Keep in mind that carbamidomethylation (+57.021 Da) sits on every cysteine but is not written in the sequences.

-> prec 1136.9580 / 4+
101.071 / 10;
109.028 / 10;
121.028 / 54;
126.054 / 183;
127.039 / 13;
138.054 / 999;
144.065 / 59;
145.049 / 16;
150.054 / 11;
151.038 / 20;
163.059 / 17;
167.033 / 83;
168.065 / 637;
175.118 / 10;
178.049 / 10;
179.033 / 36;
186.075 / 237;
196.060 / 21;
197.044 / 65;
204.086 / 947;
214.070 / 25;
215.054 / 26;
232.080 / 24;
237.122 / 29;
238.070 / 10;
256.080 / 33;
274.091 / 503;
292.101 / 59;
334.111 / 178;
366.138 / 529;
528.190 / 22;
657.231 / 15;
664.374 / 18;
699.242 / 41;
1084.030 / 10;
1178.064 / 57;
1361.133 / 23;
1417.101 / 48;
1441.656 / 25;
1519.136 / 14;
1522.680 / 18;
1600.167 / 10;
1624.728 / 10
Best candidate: no peptide assigned

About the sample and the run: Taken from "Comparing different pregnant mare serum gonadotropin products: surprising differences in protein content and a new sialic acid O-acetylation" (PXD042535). The sample was taken from Equus caballus. Conditions of this sample: material: pregnant mare serum gonadotropin product; product: company A. Peptides were produced with trypsin as the protease. Mass spectrometer: Q Exactive.